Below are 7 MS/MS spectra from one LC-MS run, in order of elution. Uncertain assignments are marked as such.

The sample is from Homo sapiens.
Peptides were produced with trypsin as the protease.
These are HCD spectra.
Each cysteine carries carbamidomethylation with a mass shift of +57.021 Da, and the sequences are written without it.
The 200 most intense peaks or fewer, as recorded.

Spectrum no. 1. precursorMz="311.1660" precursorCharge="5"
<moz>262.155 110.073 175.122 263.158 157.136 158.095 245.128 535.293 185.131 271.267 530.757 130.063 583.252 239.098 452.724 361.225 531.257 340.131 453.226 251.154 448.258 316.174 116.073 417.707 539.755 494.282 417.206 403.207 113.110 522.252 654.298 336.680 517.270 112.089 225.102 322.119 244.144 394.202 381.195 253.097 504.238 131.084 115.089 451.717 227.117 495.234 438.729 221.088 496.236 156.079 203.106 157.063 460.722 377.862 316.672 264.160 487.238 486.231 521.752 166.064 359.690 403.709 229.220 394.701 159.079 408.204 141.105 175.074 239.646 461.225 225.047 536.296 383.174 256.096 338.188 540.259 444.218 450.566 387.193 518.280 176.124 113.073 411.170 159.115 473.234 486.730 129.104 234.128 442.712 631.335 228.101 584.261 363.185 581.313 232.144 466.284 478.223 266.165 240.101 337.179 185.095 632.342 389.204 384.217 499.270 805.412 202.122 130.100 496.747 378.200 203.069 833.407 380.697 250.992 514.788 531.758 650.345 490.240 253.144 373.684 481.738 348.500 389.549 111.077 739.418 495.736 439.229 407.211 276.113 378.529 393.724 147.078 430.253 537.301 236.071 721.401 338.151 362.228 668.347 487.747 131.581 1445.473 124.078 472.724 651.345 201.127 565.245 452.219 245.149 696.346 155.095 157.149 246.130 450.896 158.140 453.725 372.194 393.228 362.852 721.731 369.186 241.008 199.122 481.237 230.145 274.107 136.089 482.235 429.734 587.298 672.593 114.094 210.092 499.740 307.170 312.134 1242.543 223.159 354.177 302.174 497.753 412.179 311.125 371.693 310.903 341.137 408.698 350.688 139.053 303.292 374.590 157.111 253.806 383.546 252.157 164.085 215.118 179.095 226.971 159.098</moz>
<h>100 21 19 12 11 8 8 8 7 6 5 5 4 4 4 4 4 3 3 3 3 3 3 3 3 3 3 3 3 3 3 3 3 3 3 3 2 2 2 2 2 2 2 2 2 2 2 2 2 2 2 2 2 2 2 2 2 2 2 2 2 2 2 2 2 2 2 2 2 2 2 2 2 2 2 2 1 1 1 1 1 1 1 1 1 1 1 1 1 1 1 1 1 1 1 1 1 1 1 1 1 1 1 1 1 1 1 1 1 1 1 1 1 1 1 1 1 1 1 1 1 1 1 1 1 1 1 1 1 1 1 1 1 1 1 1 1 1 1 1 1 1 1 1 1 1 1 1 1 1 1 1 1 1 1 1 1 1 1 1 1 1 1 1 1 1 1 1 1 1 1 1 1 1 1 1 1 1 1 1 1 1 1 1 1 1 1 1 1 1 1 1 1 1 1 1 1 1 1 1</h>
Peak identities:
* 175.122 = y1 +R
* 262.155 = y2 +S
* 131.581 = y2 2+
* 361.225 = y3 +V
* 448.258 = y4 +S
* 535.293 = y5 +S
* 336.680 = y6 2+ +H
* 514.788 = y9 2+ +KDI
* 185.131 = b2 +LA
* 387.193 = b4 +SD
* 157.111 = y1-H2O
* 158.095 = y1-NH3
* 244.144 = y2-H2O
* 245.128 = y2-NH3
* 384.217 = y7-H2O 2+
* 369.186 = b4-H2O
* 587.298 = b11-H2O 2+
* 157.136 = a2
* 131.084 = int AS-CO
* 147.078 = int SS-CO
* 157.063 = int SS-H2O
* 159.079 = int AS
* 175.074 = int SS
* 203.069 = int SD
* 223.159 = int IH-CO
* 225.102 = int HS
* 251.154 = int IH
* 253.097 = int DH
* 256.096 = int ASD-H2O
* 266.165 = int HK
* 274.107 = int ASD
* 312.134 = int HSS
* 322.119 = int SDH-H2O
* 338.188 = int IHS
* 340.131 = int SDH
* 381.195 = int DHK
* 411.170 = int ASDH
* 494.282 = int HKDI
* 110.073 = imm. H
* 112.089 = imm. R-NH3
* 111.077 = imm. H isotope
* 158.140 = a2 isotope
* 159.098 = y1-NH3 isotope
* 176.124 = y1 isotope
* 245.149 = y2-H2O isotope
* 246.130 = y2-NH3 isotope
* 252.157 = int IH isotope
* 263.158 = y2 isotope
* 264.160 = y2 2nd isotope
* 337.179 = y6 2+ isotope
* 341.137 = int SDH isotope
* 362.228 = y3 isotope
* 536.296 = y5 isotope
* 537.301 = y5 2nd isotope
Call: LASDHKDIHSSVSR - secure, 99%
Formula: C64H106N22O23; Stretches of unproven order: L1-A2, S3-D4, K6-I8

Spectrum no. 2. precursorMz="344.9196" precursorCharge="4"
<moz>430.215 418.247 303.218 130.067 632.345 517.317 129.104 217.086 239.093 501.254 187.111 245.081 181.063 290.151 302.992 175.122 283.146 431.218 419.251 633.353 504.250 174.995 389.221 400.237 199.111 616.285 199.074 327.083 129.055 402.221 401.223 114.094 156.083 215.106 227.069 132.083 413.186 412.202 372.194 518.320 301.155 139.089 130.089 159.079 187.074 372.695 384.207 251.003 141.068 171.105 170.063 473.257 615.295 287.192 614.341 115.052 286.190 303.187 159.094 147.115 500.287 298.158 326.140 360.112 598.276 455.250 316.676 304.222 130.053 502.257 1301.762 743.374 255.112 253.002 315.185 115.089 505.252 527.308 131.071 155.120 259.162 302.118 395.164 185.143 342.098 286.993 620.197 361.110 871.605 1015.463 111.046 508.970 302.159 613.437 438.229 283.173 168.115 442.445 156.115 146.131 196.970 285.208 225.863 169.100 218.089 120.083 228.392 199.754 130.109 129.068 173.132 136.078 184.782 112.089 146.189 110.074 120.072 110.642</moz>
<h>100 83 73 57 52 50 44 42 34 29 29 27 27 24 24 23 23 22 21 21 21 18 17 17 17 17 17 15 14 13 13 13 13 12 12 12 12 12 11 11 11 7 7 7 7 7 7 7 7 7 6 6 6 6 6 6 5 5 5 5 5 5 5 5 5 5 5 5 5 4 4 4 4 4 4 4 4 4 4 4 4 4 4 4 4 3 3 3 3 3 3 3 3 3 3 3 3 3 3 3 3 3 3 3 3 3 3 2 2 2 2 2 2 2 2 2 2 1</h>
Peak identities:
* 147.115 = y1 +K
* 303.218 = y2 +R
* 418.247 = y3 +D
* 517.317 = y4 +V
* 259.162 = y4 2+
* 632.345 = y5 +D
* 316.676 = y5 2+
* 315.185 = b2 +KW
* 430.215 = b3 +D
* 501.254 = b4 +A
* 616.285 = b5 +D
* 129.104 = y1-H2O
* 130.089 = y1-NH3
* 285.208 = y2-H2O
* 286.190 = y2-NH3
* 400.237 = y3-H2O
* 401.223 = y3-NH3
* 500.287 = y4-NH3
* 614.341 = y5-H2O
* 743.374 = y6-H2O
* 372.194 = y6-H2O 2+
* 298.158 = b2-NH3
* 412.202 = b3-H2O
* 413.186 = b3-NH3
* 598.276 = b5-H2O
* 287.192 = a2
* 402.221 = a3
* 473.257 = a4
* 159.079 = int DA-CO
* 187.074 = int DA
* 187.111 = int DV-CO
* 215.106 = int DV
* 217.086 = int DE-CO
* 227.069 = int DE-H2O
* 245.081 = int DE
* 302.118 = int WD
* 342.098 = int DED-H2O
* 360.112 = int DED
* 112.089 = imm. R-NH3
* 159.094 = imm. W
* 218.089 = int DE-CO isotope
* 304.222 = y2 isotope
* 372.695 = y6-H2O 2+ isotope
* 419.251 = y3 isotope
* 431.218 = b3 isotope
* 502.257 = b4 isotope
* 518.320 = y4 isotope
* 633.353 = y5 isotope
Call: KWDADEDVDRK - secure, 99%
Formula: C58H89N17O22; Protein: Glucose-induced degradation protein 4 homolog (GID4, Q8IVV7); Protein positions: 190-200; Stretches of unproven order: K1-W2

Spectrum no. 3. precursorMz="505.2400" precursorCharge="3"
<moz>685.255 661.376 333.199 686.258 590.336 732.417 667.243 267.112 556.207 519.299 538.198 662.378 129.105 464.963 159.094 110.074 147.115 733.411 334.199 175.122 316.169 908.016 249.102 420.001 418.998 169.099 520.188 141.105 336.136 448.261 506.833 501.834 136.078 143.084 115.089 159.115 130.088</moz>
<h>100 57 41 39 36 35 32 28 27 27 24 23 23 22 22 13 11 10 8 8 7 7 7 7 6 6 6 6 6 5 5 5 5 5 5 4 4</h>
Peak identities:
* 147.115 = y1 +K
* 333.199 = y2 +W
* 519.299 = y4 +SV
* 590.336 = y5 +A
* 661.376 = y6 +A
* 732.417 = y7 +A
* 267.112 = b2 +EH
* 556.207 = b5 +SSD
* 685.255 = b6 +Q(deam)
* 129.105 = y1-H2O
* 130.088 = y1-NH3
* 316.169 = y2-NH3
* 249.102 = b2-H2O
* 336.136 = b3-H2O
* 538.198 = b5-H2O
* 667.243 = b6-H2O
* 115.089 = int AA-CO
* 141.105 = int PA-CO
* 143.084 = int AA
* 169.099 = int PA
* 110.074 = imm. H
* 159.094 = imm. W
* 334.199 = y2 isotope
* 662.378 = y6 isotope
* 686.258 = b6 isotope
Call: EHSSDQ(deam)PAAASVWK - secure, 99%
Formula: C65H96N18O24; Protein: E3 ubiquitin-protein transferase MAEA (MAEA, Q7L5Y9); Protein positions: 108-121; Stretches of unproven order: E1-H2, S3-D5, S11-V12

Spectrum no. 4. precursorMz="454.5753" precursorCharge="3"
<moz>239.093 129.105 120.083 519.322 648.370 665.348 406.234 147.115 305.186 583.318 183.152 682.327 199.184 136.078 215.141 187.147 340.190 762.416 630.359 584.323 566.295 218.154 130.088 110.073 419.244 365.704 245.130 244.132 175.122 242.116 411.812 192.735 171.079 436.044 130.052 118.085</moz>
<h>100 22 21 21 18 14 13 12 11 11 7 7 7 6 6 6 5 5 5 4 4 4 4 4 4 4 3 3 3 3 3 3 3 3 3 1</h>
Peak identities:
* 147.115 = y1 +K
* 218.154 = y2 +A
* 305.186 = y3 +S
* 406.234 = y4 +T
* 519.322 = y5 +L
* 648.370 = y6 +Q(deam)
* 244.132 = b2 +DK
* 583.318 = b5 +PIE
* 129.105 = y1-H2O
* 130.088 = y1-NH3
* 630.359 = y6-H2O
* 566.295 = b5-NH3
* 340.190 = int PIE
* 584.323 = b5 isotope
Call: DKPIEMQ(deam)LTSAK - secure, 99%
Formula: C58H100N14O21S; Protein: Armadillo repeat-containing protein 8 (ARMC8, Q8IUR7); Protein positions: 247-258; Stretches of unproven order: D1-K2, P3-E5

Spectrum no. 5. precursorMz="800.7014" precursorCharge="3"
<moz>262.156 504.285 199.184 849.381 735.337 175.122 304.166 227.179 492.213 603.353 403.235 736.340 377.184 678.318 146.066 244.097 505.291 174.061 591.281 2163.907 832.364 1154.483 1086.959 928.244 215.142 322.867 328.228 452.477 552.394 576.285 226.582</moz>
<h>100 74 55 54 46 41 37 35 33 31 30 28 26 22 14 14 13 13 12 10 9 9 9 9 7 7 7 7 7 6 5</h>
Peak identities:
* 175.122 = y1 +R
* 262.156 = y2 +S
* 377.184 = y3 +D
* 492.213 = y4 +D
* 591.281 = y5 +V
* 678.318 = y6 +S
* 735.337 = y7 +G
* 849.381 = y8 +N
* 832.364 = y8-NH3
* 199.184 = int IL-CO
* 215.142 = int LT
* 227.179 = int IL
* 328.228 = int ILT
* 736.340 = y7 isotope
Call: HMIYTFGGRILTCNGSVDDSR with an M+1 precursor - uncertain, 60%; or HMIYTFGGRILTCN(deam)GSVDDSR - outside chance, 25%
Protein: Muskelin (MKLN1, Q9UL63); Protein positions: 399-419

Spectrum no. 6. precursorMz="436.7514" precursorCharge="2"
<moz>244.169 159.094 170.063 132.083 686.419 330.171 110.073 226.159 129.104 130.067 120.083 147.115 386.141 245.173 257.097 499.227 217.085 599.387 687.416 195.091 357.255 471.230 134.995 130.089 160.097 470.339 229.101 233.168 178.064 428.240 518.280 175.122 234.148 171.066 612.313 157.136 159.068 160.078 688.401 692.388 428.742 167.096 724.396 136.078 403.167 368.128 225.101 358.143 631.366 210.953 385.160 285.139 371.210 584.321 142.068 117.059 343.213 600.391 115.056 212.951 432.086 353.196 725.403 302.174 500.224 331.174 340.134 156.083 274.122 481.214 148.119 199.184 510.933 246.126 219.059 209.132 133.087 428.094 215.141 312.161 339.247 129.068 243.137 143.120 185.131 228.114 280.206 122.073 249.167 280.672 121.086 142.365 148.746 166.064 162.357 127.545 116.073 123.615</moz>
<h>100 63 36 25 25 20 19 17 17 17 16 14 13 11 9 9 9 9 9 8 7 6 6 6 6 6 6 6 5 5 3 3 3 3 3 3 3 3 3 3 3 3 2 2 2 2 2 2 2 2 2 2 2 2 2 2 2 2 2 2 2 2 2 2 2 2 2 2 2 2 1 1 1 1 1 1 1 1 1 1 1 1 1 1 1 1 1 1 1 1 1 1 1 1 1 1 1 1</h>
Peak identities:
* 147.115 = y1 +K
* 244.169 = y2 +P
* 357.255 = y3 +I
* 470.339 = y4 +I
* 599.387 = y5 +Q(deam)
* 686.419 = y6 +S
* 274.122 = b2 +WS
* 403.167 = b3 +Q(deam)
* 129.104 = y1-H2O
* 130.089 = y1-NH3
* 226.159 = y2-H2O
* 385.160 = b3-H2O
* 386.141 = b3-NH3
* 499.227 = b4-NH3
* 612.313 = b5-NH3
* 246.126 = a2
* 428.240 = parent-NH3 2+
* 215.141 = int Q(deam)I-CO
* 217.085 = int SQ(deam)
* 243.137 = int Q(deam)I
* 312.161 = int SQ(deam)I-H2O
* 330.171 = int SQ(deam)I
* 159.094 = imm. W
* 148.119 = y1 isotope
* 160.097 = imm. W isotope
* 245.173 = y2 isotope
* 331.174 = int SQ(deam)I isotope
* 428.742 = parent-NH3 2+ isotope
* 600.391 = y5 isotope
Call: WSQ(deam)IIPK - secure, 99%
Formula: C42H65N9O11; Protein: Muskelin (MKLN1, Q9UL63); Protein positions: 251-257; Stretches of unproven order: none

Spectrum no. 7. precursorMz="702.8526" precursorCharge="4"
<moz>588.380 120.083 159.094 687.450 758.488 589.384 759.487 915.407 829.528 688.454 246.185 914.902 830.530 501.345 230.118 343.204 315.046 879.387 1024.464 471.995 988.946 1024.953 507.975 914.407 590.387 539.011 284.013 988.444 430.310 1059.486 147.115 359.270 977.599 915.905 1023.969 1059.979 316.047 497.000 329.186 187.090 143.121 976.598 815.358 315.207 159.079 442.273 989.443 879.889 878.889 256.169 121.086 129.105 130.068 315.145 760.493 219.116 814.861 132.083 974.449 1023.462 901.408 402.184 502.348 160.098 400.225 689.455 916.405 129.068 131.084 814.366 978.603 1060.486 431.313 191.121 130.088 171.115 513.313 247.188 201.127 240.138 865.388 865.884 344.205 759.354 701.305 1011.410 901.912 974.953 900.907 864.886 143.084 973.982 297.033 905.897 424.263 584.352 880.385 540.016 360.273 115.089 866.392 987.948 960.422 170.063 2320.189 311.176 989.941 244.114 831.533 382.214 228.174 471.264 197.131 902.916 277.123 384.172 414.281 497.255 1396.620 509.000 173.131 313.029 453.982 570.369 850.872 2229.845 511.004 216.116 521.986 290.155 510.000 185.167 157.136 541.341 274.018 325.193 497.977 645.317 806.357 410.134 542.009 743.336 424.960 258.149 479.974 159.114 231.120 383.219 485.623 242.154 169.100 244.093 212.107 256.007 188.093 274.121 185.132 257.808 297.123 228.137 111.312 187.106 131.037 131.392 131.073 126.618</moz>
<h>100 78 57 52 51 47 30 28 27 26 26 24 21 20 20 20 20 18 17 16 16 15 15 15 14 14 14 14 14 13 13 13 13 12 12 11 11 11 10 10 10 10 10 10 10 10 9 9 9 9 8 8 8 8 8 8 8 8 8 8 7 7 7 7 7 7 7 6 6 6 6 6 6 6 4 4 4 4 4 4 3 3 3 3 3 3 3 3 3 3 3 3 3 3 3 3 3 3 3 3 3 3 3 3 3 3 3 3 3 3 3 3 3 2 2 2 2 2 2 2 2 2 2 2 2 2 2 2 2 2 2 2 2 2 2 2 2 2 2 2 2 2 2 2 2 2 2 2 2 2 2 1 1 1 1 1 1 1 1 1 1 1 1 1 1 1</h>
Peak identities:
* 147.115 = y1 +K
* 246.185 = y2 +V
* 359.270 = y3 +I
* 430.310 = y4 +A
* 501.345 = y5 +A
* 588.380 = y6 +S
* 687.450 = y7 +V
* 758.488 = y8 +A
* 829.528 = y9 +A
* 976.598 = y10 +F
* 129.105 = y1-H2O
* 130.088 = y1-NH3
* 228.174 = y2-H2O
* 570.369 = y6-H2O
* 115.089 = int AA-CO
* 131.084 = int SA-CO
* 143.084 = int AA
* 143.121 = int AV-CO
* 157.136 = int AI-CO
* 159.079 = int SA
* 171.115 = int AV
* 173.131 = int SL-CO
* 185.132 = int AI
* 191.121 = int AF-CO
* 201.127 = int SL
* 212.107 = int SAA-H2O
* 219.116 = int AF
* 228.137 = int IN
* 230.118 = int SAA
* 240.138 = int AVS-H2O
* 242.154 = int AAV
* 256.169 = int AAI
* 258.149 = int AVS
* 274.121 = int WS
* 277.123 = int FE
* 290.155 = int AFA
* 329.186 = int AAVS
* 343.204 = int SAAI
* 120.083 = imm. F
* 159.094 = imm. W
* 121.086 = imm. F isotope
* 160.098 = imm. W isotope
* 231.120 = int SAA isotope
* 247.188 = y2 isotope
* 344.205 = int SAAI isotope
* 360.273 = y3 isotope
* 431.313 = y4 isotope
* 502.348 = y5 isotope
* 589.384 = y6 isotope
* 590.387 = y6 2nd isotope
* 688.454 = y7 isotope
* 689.455 = y7 2nd isotope
* 759.487 = y8 isotope
* 760.493 = y8 2nd isotope
* 830.530 = y9 isotope
* 831.533 = y9 2nd isotope
* 977.599 = y10 isotope
* 978.603 = y10 2nd isotope
Call: (carb)-AGWSLEDVDIFEINEAFAAVSAAIVK - probable, 90%
Formula: C128H194N30O41; Protein: Acetyl-CoA acetyltransferase, cytosolic (ACAT2, Q9BWD1); Protein positions: 308-333; Stretches of unproven order: A1-A16